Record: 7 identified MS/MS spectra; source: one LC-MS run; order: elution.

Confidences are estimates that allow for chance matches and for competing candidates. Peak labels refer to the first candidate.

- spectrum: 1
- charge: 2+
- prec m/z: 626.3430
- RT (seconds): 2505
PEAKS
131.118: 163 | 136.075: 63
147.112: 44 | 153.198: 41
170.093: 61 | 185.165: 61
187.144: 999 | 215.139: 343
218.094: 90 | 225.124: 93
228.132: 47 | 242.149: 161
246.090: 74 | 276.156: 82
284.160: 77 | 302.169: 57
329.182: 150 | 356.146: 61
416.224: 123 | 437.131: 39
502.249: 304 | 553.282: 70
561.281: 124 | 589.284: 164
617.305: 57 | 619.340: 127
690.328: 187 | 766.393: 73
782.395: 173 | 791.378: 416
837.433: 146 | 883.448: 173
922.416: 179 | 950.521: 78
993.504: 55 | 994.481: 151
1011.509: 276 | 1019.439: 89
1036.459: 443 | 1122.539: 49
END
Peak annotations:
* 837.433 = y8
* 416.224 = y4
* 950.521 = y9
* 284.160 = b3-18
* 766.393 = y7
* 553.282 = y5
* 302.169 = b3
Match: TSIIANVHPGSR [0.90]
Likely also present: TLNMTTSPEEK/2 at m/z 625.79, with y1 147.112, b2 215.139, y2 276.156, b3 329.182, y4 502.249, y5 589.284, y6 690.328, y7 791.378, y8 922.416, y9 1036.459

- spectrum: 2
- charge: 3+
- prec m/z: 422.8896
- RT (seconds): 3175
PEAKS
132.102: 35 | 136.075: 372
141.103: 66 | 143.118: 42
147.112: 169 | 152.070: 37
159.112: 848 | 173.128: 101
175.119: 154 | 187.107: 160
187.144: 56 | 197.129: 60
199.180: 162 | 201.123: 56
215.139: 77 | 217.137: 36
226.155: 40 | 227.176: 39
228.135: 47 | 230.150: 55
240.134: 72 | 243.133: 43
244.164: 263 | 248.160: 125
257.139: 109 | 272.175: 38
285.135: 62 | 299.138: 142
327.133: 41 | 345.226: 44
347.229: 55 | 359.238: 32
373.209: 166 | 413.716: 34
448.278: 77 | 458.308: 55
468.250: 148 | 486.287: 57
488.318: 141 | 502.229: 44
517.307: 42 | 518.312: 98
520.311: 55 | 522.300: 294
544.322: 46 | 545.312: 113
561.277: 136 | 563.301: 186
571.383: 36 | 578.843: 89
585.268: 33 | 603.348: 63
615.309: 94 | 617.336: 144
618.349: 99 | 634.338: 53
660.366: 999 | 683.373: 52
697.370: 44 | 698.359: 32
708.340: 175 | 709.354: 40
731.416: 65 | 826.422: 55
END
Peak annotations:
* 563.301 = y5
* 147.112 = y1
* 468.250 = b4-18
* 248.160 = y2
* 615.309 = b5-18
* 448.278 = y4
* 240.134 = b2-18
* 347.229 = y3
* 230.150 = a2
* 634.338 = y6
Match: EKIDFADTVTK [0.90]

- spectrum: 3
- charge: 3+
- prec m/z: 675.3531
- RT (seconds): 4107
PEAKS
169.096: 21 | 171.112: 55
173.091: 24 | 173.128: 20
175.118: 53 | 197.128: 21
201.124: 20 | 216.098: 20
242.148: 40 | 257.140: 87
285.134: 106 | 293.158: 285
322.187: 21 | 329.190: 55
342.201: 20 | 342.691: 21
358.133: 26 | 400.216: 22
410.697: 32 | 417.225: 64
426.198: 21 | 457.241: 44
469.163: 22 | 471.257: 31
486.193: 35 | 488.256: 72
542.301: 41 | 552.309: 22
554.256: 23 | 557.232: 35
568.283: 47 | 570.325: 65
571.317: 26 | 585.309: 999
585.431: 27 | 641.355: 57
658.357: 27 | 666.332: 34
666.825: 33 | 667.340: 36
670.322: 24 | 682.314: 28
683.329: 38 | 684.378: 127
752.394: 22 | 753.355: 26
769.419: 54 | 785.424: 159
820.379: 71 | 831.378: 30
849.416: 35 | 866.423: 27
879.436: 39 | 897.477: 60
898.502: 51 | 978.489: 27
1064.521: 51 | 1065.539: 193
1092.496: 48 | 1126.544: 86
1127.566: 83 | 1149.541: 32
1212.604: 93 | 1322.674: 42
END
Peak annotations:
* 585.309 = y6
* 293.158 = y6^2+
* 785.424 = y8
* 684.378 = y7
* 1126.544 = b12
* 488.256 = y5
* 570.325 = b6
* 897.477 = b9
* 641.355 = b7
* 171.112 = b2
* 769.419 = b8
* 175.118 = y1
* 898.502 = y9
* 568.283 = y6-17
* 457.241 = b5
* 1322.674 = b14-18
* 242.148 = b3
* 358.133 = QGGD internal
* 552.309 = b6-18
* 752.394 = b8-17
* 400.216 = ASQL internal
* 169.096 = PA internal
* 342.691 = y7^2+
* 197.128 = VP internal
* 216.098 = SQ internal
* 201.124 = TV internal
* 173.128 = TV-28 internal
Match: VAASQLAQQGGDLTVPAGGQR [0.99]

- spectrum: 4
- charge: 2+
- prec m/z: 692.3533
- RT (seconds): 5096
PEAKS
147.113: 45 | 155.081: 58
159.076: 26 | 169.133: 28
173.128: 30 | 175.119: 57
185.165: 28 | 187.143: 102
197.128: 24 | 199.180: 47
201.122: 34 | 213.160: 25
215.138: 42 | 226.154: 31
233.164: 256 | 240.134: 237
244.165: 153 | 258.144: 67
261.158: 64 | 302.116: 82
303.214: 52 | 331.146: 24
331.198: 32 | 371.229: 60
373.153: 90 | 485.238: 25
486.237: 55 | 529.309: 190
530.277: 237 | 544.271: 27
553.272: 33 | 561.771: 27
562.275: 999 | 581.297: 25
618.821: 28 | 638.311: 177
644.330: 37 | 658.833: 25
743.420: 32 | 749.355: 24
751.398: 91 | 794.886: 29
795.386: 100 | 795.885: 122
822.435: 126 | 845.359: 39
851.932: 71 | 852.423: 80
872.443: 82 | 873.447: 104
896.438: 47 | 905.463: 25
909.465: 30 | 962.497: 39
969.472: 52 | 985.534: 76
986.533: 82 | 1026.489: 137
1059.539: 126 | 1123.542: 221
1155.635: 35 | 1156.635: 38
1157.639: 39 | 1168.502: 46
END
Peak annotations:
* 562.275 = b5
* 233.164 = a2
* 1123.542 = y11
* 638.311 = y6
* 244.165 = y2
* 1026.489 = y10
* 822.435 = y8
* 1059.539 = y11-64
* 751.398 = y7
* 373.153 = PGM(+15.99)A internal
* 302.116 = PGM(+15.99) internal
* 261.158 = b2
* 155.081 = PG internal
* 486.237 = PGM(+15.99)AI internal
* 969.472 = y9
* 147.113 = y1
* 962.497 = y10-64
* 553.272 = y11-18^2+
* 331.198 = y3
* 226.154 = y2-18
* 618.821 = y12^2+
* 485.238 = y9^2+
* 581.297 = y5
Match: FLPGM(+15.99)AIGYSSPK [0.99]

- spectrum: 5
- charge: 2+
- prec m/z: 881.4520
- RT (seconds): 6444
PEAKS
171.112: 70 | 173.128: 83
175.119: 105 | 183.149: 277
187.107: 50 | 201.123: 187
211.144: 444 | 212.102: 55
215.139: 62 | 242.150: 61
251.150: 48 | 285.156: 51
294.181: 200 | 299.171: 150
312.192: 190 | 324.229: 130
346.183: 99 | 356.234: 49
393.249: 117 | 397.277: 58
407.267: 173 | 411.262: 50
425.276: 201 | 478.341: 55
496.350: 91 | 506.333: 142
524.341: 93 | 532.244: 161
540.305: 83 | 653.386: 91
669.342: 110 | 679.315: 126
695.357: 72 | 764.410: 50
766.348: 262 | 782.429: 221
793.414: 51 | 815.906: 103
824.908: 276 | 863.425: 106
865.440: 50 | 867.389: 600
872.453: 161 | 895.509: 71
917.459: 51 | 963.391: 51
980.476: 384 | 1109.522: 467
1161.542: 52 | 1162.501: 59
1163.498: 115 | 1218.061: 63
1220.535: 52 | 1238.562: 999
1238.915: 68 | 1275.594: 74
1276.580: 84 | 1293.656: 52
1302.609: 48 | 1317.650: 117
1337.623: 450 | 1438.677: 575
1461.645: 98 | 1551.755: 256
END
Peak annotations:
* 1238.562 = y11
* 867.389 = y8
* 1438.677 = y13
* 1109.522 = y10
* 1337.623 = y12
* 211.144 = b2
* 980.476 = y9
* 183.149 = a2
* 824.908 = y15^2+
* 766.348 = y7
* 1551.755 = y14
* 782.429 = b7
* 425.276 = b4
* 294.181 = PLT-18 internal
* 312.192 = PLT internal
* 201.123 = TV internal
* 407.267 = b4-18
* 872.453 = parent-18^2+
* 532.244 = y5
* 506.333 = b5-18
* 324.229 = b3
* 679.315 = y6
* 669.342 = PLTVEE internal
* 175.119 = y1
* 815.906 = y15-18^2+
* 346.183 = y3
* 524.341 = b5
* 653.386 = b6
* 496.350 = a5
* 540.305 = PLTVE internal
* 173.128 = TV-28 internal
* 895.509 = b8
* 215.139 = LT internal
* 397.277 = a4
* 1220.535 = y11-18
* 411.262 = PLTV internal
* 764.410 = b7-18
Match: LPLTVEEITSFGEGNR [0.99]

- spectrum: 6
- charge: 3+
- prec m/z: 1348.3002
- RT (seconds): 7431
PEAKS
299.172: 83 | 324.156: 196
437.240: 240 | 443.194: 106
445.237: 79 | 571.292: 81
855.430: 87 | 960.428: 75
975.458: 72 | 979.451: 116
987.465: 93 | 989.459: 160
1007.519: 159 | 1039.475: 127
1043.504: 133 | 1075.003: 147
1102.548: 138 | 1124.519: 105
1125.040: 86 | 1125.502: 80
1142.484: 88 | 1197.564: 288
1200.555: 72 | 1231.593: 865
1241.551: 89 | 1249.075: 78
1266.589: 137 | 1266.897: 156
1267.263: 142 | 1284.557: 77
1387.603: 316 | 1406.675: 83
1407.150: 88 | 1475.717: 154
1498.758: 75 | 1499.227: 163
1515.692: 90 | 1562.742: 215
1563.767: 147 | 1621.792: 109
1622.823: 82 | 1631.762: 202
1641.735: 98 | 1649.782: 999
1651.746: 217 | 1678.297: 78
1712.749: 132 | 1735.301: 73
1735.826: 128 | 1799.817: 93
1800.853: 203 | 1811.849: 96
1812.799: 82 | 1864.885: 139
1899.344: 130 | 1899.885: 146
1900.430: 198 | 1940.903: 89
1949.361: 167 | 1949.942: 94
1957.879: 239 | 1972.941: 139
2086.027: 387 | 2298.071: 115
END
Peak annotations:
* 1649.782 = b15
* 1231.593 = b11
* 2086.027 = b19
* 1387.603 = y14
* 1197.564 = y23^2+
* 437.240 = PPEL internal
* 1957.879 = y19
* 1562.742 = b14
* 1631.762 = b15-18
* 324.156 = PPE internal
* 989.459 = b9
* 1475.717 = b13
* 1972.941 = b18
* 1102.548 = b10
* 1043.504 = b19^2+
* 979.451 = y19^2+
* 2298.071 = b21
* 443.194 = PDVM internal
* 1799.817 = b34^2+
* 1515.692 = y15
* 1940.903 = y19-17
* 299.172 = y3-18
* 1406.675 = y27^2+
* 571.292 = PDVMK internal
* 445.237 = y4
* 1678.297 = b32^2+
* 960.428 = y10
* 1735.301 = b33^2+
Match: ADDAFEALRIEPFSSPPELPDVMKPQDSGGSANEQAVQ [0.90]

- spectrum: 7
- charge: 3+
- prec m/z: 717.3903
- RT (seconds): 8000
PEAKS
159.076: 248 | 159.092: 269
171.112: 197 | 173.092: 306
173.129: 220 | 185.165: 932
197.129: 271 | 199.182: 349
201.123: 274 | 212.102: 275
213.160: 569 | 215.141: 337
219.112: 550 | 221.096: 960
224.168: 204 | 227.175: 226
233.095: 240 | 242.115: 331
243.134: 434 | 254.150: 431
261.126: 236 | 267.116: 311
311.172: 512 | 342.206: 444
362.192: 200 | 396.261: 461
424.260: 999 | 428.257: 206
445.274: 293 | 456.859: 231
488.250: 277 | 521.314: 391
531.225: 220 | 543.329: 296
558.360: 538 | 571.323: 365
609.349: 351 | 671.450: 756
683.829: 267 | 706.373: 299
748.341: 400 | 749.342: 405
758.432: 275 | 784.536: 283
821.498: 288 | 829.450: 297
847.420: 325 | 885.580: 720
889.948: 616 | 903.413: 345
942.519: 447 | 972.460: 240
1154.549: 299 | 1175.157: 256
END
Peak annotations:
* 671.450 = y6
* 885.580 = y8
* 558.360 = y5
* 903.413 = b8
* 242.115 = b3-18
* 173.092 = b2
* 445.274 = y4
* 784.536 = y7
* 972.460 = b9-18
* 428.257 = y4-17
Match: TASLC(+57.02)QLESFQTLLIQAVK [0.90]

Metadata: Sample from Cricetulus griseus. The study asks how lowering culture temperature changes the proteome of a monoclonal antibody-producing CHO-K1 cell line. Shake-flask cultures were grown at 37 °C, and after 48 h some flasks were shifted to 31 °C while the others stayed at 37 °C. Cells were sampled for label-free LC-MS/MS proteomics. Recorded for this sample: strain: CHO-K1 (monoclonal antibody producing); material: cells; medium: SFM-II; treatment: 37 °C (no shift). Protein cleavage by trypsin. Instrument = Orbitrap Eclipse; fragmentation = HCD.